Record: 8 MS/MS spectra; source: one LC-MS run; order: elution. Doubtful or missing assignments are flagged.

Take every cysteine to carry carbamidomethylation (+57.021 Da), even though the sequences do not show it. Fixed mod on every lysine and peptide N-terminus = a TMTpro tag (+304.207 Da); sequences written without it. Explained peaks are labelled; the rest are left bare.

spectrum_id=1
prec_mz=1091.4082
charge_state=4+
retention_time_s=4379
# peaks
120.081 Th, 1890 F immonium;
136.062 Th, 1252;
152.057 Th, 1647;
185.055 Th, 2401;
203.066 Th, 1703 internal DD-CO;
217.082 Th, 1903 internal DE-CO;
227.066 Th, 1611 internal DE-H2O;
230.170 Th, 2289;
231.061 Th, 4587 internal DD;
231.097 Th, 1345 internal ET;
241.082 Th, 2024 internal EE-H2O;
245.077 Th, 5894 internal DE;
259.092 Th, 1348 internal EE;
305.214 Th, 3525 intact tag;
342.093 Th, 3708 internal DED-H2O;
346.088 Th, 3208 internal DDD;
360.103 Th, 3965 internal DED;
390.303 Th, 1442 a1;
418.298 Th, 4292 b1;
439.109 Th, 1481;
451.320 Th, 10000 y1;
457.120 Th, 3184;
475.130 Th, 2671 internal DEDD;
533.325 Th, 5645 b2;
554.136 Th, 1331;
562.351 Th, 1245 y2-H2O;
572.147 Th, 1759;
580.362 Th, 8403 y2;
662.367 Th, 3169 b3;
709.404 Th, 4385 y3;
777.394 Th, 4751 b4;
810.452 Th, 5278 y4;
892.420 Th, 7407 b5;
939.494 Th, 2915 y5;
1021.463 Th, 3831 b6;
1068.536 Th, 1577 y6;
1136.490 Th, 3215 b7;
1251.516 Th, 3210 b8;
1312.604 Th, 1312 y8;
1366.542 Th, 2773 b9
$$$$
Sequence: LDEDDEDDDEDDEDDEDDDDDDFDEEETEEK
ID confidence: 99%
Calculated monoisotopic mass: 4361.6039 Da; Species: Mus musculus; Measured neutral mass: 4361.604 Da

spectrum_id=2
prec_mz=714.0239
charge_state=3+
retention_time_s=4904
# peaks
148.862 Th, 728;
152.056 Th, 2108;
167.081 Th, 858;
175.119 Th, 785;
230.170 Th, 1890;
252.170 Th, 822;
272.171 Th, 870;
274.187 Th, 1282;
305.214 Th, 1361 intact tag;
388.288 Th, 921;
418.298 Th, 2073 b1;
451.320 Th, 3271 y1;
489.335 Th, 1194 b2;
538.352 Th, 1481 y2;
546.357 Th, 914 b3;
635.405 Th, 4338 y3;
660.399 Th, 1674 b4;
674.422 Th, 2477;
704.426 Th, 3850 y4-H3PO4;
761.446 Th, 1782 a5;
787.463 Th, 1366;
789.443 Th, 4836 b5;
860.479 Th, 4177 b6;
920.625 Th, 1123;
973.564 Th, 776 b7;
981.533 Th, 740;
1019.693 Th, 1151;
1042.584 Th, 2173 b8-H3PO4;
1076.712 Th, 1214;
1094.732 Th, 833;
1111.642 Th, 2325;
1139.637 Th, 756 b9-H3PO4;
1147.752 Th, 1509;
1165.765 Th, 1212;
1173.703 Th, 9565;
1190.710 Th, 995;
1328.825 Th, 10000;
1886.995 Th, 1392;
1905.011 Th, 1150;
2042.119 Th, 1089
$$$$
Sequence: LAGNEALS[Phospho]PTS[Phospho]PSK
ID confidence: 95%
Calculated monoisotopic mass: 2139.0511 Da; Species: Mus musculus; Measured neutral mass: 2139.050 Da

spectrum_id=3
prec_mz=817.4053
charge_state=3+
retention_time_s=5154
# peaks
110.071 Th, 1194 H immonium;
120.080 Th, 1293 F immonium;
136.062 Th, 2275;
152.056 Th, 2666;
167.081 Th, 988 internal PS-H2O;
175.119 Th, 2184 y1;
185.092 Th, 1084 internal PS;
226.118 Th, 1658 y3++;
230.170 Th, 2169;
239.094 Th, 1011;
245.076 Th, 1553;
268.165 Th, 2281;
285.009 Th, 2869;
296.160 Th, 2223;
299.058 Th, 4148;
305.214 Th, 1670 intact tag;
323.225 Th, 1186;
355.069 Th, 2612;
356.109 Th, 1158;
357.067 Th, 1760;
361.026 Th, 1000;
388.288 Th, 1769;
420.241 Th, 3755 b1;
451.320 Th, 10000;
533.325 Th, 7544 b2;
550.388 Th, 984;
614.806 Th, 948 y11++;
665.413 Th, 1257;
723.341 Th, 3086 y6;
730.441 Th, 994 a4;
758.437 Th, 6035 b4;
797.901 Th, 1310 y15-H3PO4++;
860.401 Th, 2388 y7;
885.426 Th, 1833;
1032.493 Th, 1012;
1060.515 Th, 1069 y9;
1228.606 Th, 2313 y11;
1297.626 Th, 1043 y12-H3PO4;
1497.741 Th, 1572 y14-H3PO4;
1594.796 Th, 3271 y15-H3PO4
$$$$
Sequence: DLPQPSLS[Phospho]PASLHSQGFER
ID confidence: 90%
Other contenders: DLPQPS[Phospho]LSPASLHSQGFER (5%)
Calculated monoisotopic mass: 2449.1963 Da; Species: Mus musculus; Measured neutral mass: 2449.194 Da

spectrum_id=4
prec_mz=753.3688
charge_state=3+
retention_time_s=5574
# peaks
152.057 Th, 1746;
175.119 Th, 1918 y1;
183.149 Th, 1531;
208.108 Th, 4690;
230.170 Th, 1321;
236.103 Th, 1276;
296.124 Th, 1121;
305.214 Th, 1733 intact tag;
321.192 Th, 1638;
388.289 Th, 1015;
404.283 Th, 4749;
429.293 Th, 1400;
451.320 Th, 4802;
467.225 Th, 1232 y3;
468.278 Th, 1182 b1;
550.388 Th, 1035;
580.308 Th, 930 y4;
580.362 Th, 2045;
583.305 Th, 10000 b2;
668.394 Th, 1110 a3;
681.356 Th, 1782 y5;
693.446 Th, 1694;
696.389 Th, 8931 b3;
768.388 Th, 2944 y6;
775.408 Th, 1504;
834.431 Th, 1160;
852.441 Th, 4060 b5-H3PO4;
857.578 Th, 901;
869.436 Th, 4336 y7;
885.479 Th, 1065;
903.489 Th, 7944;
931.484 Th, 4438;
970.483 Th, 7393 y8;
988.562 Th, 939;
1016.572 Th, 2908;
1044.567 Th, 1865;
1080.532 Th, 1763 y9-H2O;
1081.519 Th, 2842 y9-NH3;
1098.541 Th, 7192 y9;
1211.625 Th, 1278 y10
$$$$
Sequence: YDLSS[Phospho]PIQTTSTLYER
ID confidence: 75%
Other contenders: YDLS[Phospho]SPIQTTSTLYER (25%)
Species: Mus musculus; Measured neutral mass: 2257.085 Da

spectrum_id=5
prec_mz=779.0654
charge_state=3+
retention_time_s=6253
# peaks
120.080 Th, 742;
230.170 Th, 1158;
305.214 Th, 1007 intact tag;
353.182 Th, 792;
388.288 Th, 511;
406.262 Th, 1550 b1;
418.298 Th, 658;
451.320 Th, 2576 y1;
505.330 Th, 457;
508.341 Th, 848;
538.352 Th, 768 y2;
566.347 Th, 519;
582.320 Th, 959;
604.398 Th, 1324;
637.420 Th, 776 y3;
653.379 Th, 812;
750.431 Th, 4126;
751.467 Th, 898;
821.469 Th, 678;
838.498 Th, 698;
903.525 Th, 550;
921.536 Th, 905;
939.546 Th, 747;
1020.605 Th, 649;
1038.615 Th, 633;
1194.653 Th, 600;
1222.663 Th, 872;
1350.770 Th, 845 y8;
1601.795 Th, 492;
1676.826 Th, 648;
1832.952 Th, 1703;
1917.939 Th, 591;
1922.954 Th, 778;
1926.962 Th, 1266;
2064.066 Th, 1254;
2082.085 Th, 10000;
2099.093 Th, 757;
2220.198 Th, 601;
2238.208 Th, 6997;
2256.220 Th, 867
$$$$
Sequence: TPS[Phospho]EADRWLEEVSK
ID confidence: 90%
Calculated monoisotopic mass: 2334.1754 Da; Species: Mus musculus; Measured neutral mass: 2334.174 Da

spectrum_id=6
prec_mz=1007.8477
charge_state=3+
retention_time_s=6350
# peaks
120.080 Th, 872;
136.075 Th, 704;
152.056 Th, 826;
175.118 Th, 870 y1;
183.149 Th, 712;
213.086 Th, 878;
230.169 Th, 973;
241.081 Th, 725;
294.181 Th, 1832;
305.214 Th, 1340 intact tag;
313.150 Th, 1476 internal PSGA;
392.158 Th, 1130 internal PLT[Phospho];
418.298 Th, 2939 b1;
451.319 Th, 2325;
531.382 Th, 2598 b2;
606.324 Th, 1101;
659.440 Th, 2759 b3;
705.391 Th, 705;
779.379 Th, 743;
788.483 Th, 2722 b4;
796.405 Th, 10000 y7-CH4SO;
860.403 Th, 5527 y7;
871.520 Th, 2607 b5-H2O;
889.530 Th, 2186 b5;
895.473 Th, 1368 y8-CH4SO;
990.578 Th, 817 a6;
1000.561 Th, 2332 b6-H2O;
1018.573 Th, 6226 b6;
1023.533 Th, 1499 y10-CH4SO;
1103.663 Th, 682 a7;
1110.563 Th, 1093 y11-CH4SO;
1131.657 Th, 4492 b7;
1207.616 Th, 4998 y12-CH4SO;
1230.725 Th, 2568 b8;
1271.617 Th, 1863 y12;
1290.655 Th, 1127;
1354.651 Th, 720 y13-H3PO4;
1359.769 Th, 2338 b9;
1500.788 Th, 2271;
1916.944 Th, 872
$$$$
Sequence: LLQETELVEPLT[Phospho]PSGAVPNQAQM[Oxidation]R
ID confidence: 98%
Calculated monoisotopic mass: 3020.5214 Da; Species: Mus musculus; Measured neutral mass: 3020.521 Da

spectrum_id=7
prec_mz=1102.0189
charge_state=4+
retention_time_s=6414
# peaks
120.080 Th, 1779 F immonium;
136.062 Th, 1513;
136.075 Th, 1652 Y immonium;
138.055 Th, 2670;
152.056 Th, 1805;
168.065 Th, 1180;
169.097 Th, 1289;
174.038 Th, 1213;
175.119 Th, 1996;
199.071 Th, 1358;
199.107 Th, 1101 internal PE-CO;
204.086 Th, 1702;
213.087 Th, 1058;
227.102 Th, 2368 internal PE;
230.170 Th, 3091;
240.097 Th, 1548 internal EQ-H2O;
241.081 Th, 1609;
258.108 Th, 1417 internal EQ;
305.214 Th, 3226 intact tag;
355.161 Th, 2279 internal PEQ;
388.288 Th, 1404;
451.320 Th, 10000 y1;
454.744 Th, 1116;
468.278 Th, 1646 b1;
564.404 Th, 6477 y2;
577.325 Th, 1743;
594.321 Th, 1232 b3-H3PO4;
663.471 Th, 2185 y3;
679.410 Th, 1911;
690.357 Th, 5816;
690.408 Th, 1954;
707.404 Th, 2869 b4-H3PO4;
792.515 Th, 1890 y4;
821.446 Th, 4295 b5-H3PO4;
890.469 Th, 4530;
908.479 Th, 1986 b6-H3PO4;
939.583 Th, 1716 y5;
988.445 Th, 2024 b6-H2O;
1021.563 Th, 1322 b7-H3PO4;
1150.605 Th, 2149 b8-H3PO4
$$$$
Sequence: YGS[Phospho]LNSLESTSSSGIGSYSTQM[Oxidation]SGTDNPEQFEVLK
ID confidence: 90%
Calculated monoisotopic mass: 4404.0489 Da; Species: Mus musculus; Measured neutral mass: 4404.046 Da

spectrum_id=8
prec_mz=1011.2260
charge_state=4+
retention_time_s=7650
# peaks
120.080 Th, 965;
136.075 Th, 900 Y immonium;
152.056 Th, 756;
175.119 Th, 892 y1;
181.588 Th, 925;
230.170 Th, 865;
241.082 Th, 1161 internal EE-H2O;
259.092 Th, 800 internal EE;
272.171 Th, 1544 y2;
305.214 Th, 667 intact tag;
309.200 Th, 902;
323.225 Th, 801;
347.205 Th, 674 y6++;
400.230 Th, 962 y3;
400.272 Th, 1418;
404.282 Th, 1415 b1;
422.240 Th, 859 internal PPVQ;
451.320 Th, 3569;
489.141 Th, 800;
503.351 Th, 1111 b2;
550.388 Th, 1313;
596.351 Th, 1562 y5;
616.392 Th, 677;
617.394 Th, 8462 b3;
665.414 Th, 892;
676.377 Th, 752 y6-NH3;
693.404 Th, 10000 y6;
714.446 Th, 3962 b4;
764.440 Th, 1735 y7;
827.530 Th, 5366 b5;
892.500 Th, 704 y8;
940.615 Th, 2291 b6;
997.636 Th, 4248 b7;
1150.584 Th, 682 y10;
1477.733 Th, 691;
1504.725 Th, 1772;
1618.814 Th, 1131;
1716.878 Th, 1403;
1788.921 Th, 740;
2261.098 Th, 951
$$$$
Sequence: VVNPLIGLLGEYGGDSDY[Phospho]EEEEEEEQAPPVQPR
ID confidence: 30%
Other contenders: VVNPLIGLLGEY[Phospho]GGDSDYEEEEEEEQAPPVQPR (30%); VVNPLIGLLGEYGGDS[Phospho]DYEEEEEEEQAPPVQPR (25%)
Species: Mus musculus; Measured neutral mass: 4040.875 Da

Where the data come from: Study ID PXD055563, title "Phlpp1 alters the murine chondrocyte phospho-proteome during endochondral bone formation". Taxonomy: Mus musculus. Experimental condition: material: chondrocytes; extract: phosphopeptide enriched (Fe-NTA); fraction: 06. Proteolysis was carried out with trypsin. Instrument = Orbitrap Fusion Lumos.